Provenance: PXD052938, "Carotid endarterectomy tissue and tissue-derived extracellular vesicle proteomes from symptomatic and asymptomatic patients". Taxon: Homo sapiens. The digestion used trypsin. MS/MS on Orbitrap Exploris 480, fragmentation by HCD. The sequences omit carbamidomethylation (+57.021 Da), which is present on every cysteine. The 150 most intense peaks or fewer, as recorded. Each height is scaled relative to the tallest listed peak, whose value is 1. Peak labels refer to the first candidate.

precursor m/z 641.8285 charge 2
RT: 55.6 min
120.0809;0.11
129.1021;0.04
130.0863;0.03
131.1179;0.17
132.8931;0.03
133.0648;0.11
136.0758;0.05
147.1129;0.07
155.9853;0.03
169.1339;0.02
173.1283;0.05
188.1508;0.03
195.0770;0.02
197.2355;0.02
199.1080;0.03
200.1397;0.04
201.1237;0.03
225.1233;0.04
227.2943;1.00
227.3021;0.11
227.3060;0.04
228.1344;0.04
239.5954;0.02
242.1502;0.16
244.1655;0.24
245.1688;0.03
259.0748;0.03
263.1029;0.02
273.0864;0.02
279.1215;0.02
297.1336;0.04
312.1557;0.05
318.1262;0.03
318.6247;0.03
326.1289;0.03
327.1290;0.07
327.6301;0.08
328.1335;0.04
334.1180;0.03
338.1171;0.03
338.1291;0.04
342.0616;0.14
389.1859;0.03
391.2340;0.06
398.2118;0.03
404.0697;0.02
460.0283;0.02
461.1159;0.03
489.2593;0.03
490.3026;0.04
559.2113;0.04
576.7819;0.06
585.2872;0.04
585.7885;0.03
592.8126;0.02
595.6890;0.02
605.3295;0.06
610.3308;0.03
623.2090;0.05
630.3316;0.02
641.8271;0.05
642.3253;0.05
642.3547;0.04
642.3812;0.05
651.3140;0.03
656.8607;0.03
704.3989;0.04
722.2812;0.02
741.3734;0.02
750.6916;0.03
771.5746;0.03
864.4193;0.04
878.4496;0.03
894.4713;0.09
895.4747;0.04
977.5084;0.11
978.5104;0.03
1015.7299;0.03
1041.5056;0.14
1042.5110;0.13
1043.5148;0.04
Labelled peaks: 120.0809 imm(F), 129.1021 y1-H2O, 130.0863 y1-NH3, 147.1129 y1, 225.1233 b2-NH3, 242.1502 b2, 244.1655 y2, 245.1688 y2 isotope, 389.1859 b3, 391.2340 y3, 490.3026 y4, 585.2872 y9^2+, 585.7885 y9^2+ isotope, 605.3295 y5, 641.8271 precursor^2+, 642.3253 precursor^2+ isotope, 704.3989 y6, 894.4713 y7, 895.4747 y7 isotope, 977.5084 y8-CH4SO, 978.5104 y8-CH4SO isotope, 1041.5056 y8, 1042.5110 y8 isotope, 1043.5148 y8 2nd isotope
Shortlist:
1. LQM(ox)W(kyn)VDVFPK [fairly confident, 90%]
PTMs: oxidation on M3 and oxidation to kynurenine on W4
Theoretical neutral mass: 1281.6427 Da
Precursor error: -0.2 ppm
Intensity explained: 34%
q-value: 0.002
Protein: Myoferlin (MYOF, Q9NZM1)
Protein positions: 1760-1769
Organism: Homo sapiens
Measured neutral mass: 1281.642 Da